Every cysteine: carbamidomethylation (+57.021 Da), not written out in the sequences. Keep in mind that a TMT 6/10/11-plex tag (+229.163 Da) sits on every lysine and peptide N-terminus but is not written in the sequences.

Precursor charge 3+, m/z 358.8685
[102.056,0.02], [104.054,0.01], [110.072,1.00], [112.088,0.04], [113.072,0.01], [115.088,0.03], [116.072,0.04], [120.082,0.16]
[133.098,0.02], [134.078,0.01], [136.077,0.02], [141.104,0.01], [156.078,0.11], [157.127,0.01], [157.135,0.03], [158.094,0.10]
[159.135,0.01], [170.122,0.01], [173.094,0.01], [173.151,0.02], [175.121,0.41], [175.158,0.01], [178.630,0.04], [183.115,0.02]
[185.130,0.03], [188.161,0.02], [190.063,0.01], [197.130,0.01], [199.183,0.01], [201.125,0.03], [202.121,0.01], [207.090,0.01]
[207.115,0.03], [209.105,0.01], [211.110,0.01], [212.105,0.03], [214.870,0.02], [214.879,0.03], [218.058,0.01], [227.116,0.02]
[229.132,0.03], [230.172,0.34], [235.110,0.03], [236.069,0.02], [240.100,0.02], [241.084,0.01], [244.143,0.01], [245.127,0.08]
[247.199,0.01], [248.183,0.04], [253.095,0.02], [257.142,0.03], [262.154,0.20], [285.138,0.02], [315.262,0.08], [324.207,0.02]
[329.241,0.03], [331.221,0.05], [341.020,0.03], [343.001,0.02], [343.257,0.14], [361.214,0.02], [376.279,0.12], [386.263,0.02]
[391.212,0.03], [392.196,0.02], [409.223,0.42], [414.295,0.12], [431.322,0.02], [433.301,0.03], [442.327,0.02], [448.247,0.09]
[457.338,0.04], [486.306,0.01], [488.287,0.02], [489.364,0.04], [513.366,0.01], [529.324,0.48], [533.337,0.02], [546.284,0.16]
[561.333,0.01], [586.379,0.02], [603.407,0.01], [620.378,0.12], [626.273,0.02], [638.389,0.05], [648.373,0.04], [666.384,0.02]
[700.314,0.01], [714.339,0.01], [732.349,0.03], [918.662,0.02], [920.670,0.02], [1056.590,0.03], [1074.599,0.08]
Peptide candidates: {"LADHFSR": "99%"}
Precursor mass error: +1.5 ppm
Cleavages seen: 6 of 6
Protein match: F-actin-uncapping protein LRRC16A (CARMIL1, Q5VZK9)
Protein positions: 864-870
Precursor neutral mass: 1073.584 Da
Stretches of unproven order: none
Fragment assignments: 175.121 = y1; 262.154 = y2; 409.223 = y3; 546.284 = y4; 732.349 = y6; 343.257 = b1; 414.295 = b2; 529.324 = b3; 666.384 = b4; 158.094 = y1-NH3; 244.143 = y2-H2O; 245.127 = y2-NH3; 391.212 = y3-H2O; 392.196 = y3-NH3; 714.339 = y6-H2O; 648.373 = b4-H2O; 315.262 = a1; 638.389 = a4; 1074.599 = precursor; 207.115 = internal FS-CO; 235.110 = internal FS; 253.095 = internal DH; 257.142 = internal HF-CO; 285.138 = internal HF; 110.072 = H immonium; 112.088 = R-NH3 immonium; 120.082 = F immonium; 230.172 = cleaved tag

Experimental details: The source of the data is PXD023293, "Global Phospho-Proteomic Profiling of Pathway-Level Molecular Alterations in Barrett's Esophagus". Sample organism: Homo sapiens. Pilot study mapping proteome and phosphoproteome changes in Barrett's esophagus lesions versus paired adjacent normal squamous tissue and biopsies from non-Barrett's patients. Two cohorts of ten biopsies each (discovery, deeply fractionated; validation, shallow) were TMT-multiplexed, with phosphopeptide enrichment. The sample: material: esophageal biopsy; multiplexed: Barrett's esophagus, paired adjacent normal and non-Barrett's control biopsies. The proteins were cleaved with trypsin. The peptides were measured on Q Exactive HF-X. Multiply charged fragments may be listed at their singly charged m/z, since the data were charge-deconvoluted.